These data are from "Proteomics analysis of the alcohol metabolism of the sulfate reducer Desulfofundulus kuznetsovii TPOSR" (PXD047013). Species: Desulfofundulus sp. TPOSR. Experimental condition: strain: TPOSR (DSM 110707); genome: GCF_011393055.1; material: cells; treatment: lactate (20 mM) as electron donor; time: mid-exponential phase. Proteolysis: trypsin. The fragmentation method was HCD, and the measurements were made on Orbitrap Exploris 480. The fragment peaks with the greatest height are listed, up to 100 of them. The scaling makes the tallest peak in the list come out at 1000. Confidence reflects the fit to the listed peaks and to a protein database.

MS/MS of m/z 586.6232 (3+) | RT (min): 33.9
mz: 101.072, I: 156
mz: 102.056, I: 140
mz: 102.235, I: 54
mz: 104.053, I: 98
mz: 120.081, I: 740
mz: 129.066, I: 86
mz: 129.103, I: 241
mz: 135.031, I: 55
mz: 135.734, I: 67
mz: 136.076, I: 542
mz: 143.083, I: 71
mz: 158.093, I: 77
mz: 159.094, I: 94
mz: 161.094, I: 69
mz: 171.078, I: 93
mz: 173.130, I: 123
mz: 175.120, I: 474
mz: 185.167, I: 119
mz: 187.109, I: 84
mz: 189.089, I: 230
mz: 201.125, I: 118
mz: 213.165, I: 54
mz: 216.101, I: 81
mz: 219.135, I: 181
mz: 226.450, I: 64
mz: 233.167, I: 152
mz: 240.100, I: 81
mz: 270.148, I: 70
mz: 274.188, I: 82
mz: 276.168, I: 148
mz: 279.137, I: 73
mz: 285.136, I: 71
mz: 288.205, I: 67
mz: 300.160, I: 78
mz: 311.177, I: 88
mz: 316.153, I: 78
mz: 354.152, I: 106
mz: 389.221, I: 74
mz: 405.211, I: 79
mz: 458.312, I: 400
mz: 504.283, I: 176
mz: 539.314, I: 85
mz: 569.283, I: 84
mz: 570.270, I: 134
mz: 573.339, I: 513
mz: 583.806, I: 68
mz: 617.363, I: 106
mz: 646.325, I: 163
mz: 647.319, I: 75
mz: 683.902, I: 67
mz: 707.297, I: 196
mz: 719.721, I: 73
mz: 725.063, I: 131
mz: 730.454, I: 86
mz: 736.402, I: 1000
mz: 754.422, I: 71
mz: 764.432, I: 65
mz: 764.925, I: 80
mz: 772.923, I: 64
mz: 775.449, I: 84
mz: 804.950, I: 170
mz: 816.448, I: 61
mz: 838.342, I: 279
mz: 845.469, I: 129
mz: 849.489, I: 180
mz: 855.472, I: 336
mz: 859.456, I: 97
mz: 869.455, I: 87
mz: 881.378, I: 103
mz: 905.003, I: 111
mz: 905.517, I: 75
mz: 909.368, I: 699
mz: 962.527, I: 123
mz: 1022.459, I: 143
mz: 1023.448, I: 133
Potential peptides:
1) FHPHGDM[+15.9949]AIYDALVR (medium)
2) FHPH[+15.9949]GDMAIYDALVR (very low)
3) FHP[+15.9949]HGDMAIYDALVR (very low)
Too few site-determining ions to place the modification firmly.
Protein: DNA gyrase subunit A (gyrA, A0A1M6D0Y0)
Location: 78-92
Peaks accounted for under the best match:
- imm. M, 104.053
- imm. F, 120.081
- imm. Y, 136.076
- y1-NH3, 158.093
- y1, 175.120
- y2, 274.188
- b2, 285.136
- DAL internal, 300.160
- y4, 458.312
- y5, 573.339
- y6, 736.402
- b7, 838.342
- y7, 849.489
- a8, 881.378
- b8, 909.368
- b9, 1022.459